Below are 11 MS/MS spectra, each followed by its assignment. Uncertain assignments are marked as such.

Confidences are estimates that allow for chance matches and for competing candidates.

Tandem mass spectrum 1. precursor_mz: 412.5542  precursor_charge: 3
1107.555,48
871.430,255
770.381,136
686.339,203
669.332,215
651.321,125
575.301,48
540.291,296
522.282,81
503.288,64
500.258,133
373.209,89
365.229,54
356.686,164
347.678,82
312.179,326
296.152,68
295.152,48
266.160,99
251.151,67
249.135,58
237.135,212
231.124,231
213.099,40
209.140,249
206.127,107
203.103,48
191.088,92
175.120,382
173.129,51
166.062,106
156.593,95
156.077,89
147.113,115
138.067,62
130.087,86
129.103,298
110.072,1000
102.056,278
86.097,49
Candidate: KHVTTEEVHR (99%)
Monoisotopic mass: 1234.6418 Da
Ions assigned: 102.06 E immonium, 110.07 H immonium, 156.59 y(2)(2+), 175.12 y(1), 203.10 internal-TT, 206.13 y(3)(2+), 209.14 internal-HV-CO, 237.14 internal-HV, 249.14 b(2)-NH3, 266.16 b(2), 295.15 y(2)-NH3, 312.18 y(2), 365.23 b(3), 522.28 y(4)-H2O, 540.29 y(4), 651.32 y(5)-H2O, 669.33 y(5), 770.38 y(6), 871.43 y(7), 1107.56 y(9)

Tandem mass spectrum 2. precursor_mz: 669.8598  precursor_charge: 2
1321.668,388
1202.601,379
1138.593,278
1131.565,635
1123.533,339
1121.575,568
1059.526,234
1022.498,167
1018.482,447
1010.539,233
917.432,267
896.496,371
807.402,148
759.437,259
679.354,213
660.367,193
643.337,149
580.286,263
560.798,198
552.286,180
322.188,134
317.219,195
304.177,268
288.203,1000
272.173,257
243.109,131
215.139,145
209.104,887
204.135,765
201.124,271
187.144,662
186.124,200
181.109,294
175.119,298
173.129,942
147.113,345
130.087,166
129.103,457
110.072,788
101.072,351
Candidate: TVQNHVQNTLGK (99%)
Monoisotopic mass: 1337.7052 Da
Ions assigned: 101.07 Q immonium, 110.07 H immonium, 129.10 y(1)-H2O, 130.09 y(1)-NH3, 147.11 y(1), 173.13 a(2), 186.12 y(2)-H2O, 187.14 internal-TL-CO, 201.12 b(2), 204.14 y(2), 215.14 internal-TL, 243.11 internal-QN, 317.22 y(3), 552.29 a(5), 560.80 y(10)-H2O(2+), 580.29 b(5), 643.34 y(6)-NH3, 660.37 y(6), 679.35 b(6), 759.44 y(7), 896.50 y(8), 1010.54 y(9), 1022.50 b(9), 1121.58 y(10)-NH3, 1138.59 y(10)

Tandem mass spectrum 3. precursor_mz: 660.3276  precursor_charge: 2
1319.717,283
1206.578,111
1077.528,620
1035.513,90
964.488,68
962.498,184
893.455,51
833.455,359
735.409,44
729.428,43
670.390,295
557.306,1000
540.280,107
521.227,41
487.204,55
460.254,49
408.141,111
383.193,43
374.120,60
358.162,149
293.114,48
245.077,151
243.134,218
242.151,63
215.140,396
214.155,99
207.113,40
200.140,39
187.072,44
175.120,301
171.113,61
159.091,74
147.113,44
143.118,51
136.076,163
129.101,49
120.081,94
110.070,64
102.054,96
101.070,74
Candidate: LEDEYLPGLDR (99%)
Monoisotopic mass: 1318.6405 Da
Ions assigned: 102.05 E immonium, 136.08 Y immonium, 143.12 internal-GL-CO, 171.11 internal-GL, 175.12 y(1), 215.14 a(2), 243.13 b(2), 245.08 internal-ED, 293.11 internal-EY, 358.16 b(3), 374.12 internal-EDE, 383.19 internal-PGLD, 408.14 internal-DEY, 460.25 y(4), 487.20 b(4), 521.23 internal-DEYL, 540.28 y(5)-NH3, 557.31 y(5), 670.39 y(6), 833.46 y(7), 962.50 y(8), 1077.53 y(9), 1206.58 y(10)

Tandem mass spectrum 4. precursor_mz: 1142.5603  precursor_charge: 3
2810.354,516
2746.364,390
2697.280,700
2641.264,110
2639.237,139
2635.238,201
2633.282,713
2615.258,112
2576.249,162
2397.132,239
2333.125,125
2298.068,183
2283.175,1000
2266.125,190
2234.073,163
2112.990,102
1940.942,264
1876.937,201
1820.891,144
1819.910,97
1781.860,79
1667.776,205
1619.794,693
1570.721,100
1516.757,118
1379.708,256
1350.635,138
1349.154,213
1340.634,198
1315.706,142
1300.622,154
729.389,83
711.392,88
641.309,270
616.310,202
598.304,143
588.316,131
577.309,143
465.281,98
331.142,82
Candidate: LATSGWIGGSVVNAGDGTHEHPTQALLDAFTM[Oxidation]R (90%)
Monoisotopic mass: 3424.6470 Da
Ions assigned: 331.14 internal-SGW, 577.31 y(5)-CH4SO, 588.32 a(6), 598.30 b(6)-H2O, 616.31 b(6), 641.31 y(5), 711.39 b(7)-H2O, 729.39 b(7), 1315.71 y(12)-CH4SO, 1340.63 y(26)-NH3(2+), 1349.15 y(26)(2+), 1379.71 y(12), 1516.76 y(13), 1570.72 y(30)(2+), 1819.91 y(16)-CH4SO, 1876.94 y(17)-CH4SO, 1940.94 y(17), 2112.99 y(19), 2234.07 y(21)-CH4SO, 2298.07 y(21), 2333.13 y(22)-CH4SO, 2397.13 y(22), 2576.25 y(25)-CH4SO, 2633.28 y(26)-CH4SO, 2697.28 y(26), 2746.36 y(27)-CH4SO, 2810.35 y(27)

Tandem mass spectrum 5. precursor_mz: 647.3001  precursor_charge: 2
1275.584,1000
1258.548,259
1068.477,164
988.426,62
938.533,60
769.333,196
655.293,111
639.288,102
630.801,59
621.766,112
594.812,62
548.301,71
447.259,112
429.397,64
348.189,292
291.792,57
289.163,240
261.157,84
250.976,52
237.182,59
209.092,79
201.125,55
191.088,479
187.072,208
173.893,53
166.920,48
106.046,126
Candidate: QPGEINHNDGGR (90%)
Monoisotopic mass: 1292.5858 Da
Ions assigned: 209.09 b(2)-NH3, 289.16 y(3), 655.29 y(6), 769.33 y(7), 988.43 b(9)-NH3, 1068.48 y(10)

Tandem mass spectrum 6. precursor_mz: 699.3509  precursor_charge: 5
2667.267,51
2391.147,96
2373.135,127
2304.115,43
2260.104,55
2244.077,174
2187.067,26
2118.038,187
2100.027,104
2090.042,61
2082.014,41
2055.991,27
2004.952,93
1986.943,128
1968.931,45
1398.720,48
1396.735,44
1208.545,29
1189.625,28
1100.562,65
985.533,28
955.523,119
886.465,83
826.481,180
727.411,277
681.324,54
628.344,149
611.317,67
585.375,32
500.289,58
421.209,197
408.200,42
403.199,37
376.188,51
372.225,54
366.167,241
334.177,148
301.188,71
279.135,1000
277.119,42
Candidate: AAHQGGGTEGGERPKPAASGSTLWSFEVVQQAGPK (90%)
Monoisotopic mass: 3491.7182 Da
Ions assigned: 277.12 internal-FE, 301.19 y(3), 372.23 y(4), 376.19 internal-FEV, 408.20 b(4), 500.29 y(5), 611.32 y(6)-NH3, 628.34 y(6), 727.41 y(7), 826.48 y(8), 955.52 y(9), 1189.63 y(11), 1208.55 b(13), 1986.94 b(22)-H2O, 2004.95 b(22), 2090.04 a(23), 2100.03 b(23)-H2O, 2118.04 b(23), 2304.12 b(24), 2373.14 b(25)-H2O, 2391.15 b(25), 2667.27 b(27)

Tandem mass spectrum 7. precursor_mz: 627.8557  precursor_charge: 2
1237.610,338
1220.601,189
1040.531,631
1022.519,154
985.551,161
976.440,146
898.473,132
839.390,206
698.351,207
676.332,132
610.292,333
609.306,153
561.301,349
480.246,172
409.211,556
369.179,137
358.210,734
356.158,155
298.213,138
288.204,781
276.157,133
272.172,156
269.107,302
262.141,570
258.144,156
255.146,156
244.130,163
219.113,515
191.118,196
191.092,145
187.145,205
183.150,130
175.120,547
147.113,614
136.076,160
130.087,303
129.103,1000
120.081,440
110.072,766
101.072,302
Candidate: KLIEEGGGIPGGK (60%)
Ions assigned: 129.10 y(1)-H2O, 130.09 y(1)-NH3, 147.11 y(1), 244.13 y(3)-NH3, 358.21 y(4)

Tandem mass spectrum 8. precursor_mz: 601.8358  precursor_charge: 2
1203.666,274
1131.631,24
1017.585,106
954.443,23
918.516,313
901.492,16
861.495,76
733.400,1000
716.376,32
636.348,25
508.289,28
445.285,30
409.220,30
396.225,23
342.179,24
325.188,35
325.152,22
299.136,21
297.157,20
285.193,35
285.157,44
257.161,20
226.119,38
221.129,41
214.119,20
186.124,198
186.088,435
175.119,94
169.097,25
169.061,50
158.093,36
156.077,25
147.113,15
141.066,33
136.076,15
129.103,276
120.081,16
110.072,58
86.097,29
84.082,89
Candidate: AGGVYVPLDRR (90%)
Monoisotopic mass: 1201.6568 Da
Ions assigned: 86.10 L/I immonium, 136.08 Y immonium, 158.09 a(3), 175.12 y(1), 186.09 b(3), 214.12 internal-GGV, 257.16 a(4), 285.16 b(4), 901.49 y(7)-NH3, 918.52 y(7), 1017.59 y(8), 1131.63 y(10)

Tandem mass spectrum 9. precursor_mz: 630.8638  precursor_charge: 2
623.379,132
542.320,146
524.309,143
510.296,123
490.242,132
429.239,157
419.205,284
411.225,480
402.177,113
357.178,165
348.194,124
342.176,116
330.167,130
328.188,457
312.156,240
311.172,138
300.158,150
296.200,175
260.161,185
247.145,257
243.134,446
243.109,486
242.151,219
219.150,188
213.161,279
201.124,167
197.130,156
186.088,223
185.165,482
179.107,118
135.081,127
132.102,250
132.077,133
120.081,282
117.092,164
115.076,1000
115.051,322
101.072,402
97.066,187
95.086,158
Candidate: LVDLTVFVGGQL (90%)
Monoisotopic mass: 1259.7125 Da
Ions assigned: 101.07 Q immonium, 120.08 F immonium, 132.10 y(1), 185.17 a(2), 213.16 b(2), 242.15 y(2)-H2O, 243.11 internal-GGQ, 243.13 y(2)-NH3, 260.16 y(2), 300.16 y(3)-NH3, 312.16 internal-DLT-H2O, 328.19 b(3), 330.17 internal-DLT, 342.18 internal-VGGQ, 348.19 internal-TVF, 357.18 y(4)-NH3, 429.24 internal-VDLT, 524.31 b(5)-H2O, 542.32 b(5), 623.38 b(6)-H2O

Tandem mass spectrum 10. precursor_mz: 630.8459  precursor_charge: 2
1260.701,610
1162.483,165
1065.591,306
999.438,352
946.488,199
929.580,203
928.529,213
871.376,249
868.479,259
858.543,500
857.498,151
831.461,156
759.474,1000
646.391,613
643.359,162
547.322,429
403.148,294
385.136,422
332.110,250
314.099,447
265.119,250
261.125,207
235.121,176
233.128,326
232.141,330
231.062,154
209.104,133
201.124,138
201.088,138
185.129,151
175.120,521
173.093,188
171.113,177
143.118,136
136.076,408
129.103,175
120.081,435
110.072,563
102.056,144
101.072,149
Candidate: DDTAVLVSLTAR (99%)
Monoisotopic mass: 1259.6721 Da
Ions assigned: 143.12 internal-AV-CO, 171.11 internal-AV, 173.09 internal-TA, 175.12 y(1), 201.12 internal-SL, 231.06 b(2), 314.10 b(3)-H2O, 332.11 b(3), 385.14 b(4)-H2O, 403.15 b(4), 547.32 y(5), 646.39 y(6), 759.47 y(7), 858.54 y(8), 929.58 y(9)

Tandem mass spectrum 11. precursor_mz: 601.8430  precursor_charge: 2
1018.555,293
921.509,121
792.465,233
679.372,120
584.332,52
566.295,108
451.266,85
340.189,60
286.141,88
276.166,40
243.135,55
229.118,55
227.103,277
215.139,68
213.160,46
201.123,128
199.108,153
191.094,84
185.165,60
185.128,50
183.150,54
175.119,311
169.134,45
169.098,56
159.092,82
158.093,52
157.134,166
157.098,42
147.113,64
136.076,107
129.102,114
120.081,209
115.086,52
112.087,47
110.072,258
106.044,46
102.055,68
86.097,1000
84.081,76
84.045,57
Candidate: AIPELIDLYR (99%)
Monoisotopic mass: 1201.6707 Da
Ions assigned: 84.05 E-H2O immonium, 86.10 L/I immonium, 102.06 E immonium, 112.09 R-NH3 immonium, 136.08 Y immonium, 157.13 a(2), 158.09 y(1)-NH3, 175.12 y(1), 185.13 b(2), 199.11 internal-PE-CO, 201.12 internal-ID-CO, 215.14 internal-EL-CO, 227.10 internal-PE, 229.12 internal-ID, 243.14 internal-EL, 340.19 y(5)(2+), 451.27 y(3), 566.30 y(4), 679.37 y(5), 792.47 y(6), 921.51 y(7), 1018.56 y(8)

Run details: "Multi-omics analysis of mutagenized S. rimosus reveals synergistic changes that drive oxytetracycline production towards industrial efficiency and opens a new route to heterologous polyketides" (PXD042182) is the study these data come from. Organism of origin: Streptomyces rimosus subsp. rimosus. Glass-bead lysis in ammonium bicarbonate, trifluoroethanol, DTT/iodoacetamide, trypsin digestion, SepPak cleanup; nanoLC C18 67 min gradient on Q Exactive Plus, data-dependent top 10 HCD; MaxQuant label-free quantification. Proteins were digested with trypsin. The peak lists were processed by MaxQuant, which moves fragments of known charge to their 1+ m/z.